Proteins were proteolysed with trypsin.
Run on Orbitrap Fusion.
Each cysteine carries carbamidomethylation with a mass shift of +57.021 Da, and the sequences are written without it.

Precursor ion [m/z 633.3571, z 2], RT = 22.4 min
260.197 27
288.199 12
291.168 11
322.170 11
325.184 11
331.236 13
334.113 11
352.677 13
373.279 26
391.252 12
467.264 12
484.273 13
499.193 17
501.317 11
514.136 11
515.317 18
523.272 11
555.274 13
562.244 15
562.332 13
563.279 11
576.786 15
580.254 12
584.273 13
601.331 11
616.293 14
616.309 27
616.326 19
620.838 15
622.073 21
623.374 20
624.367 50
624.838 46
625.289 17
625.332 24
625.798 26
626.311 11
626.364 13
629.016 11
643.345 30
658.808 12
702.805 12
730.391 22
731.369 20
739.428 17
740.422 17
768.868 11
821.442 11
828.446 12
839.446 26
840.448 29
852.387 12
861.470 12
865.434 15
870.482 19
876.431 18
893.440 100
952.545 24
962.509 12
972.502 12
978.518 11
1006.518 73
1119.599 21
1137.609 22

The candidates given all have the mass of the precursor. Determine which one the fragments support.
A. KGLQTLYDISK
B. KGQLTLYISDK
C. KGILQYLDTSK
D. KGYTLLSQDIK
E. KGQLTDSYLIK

E; KGQLTDSYLIK.

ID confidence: near certain
Fragment matches: y2 (260.197); b6^2 (322.170); y3 (373.279); y5 (623.374); p-NH3^2 (624.838); b6-H2O (625.332); b6-NH3 (626.311); b6 (643.345); y7-H2O (821.442); y7 (839.446); a8 (865.434); b8 (893.440); a9 (978.518); b9 (1006.518); b10 (1119.599); y10 (1137.609)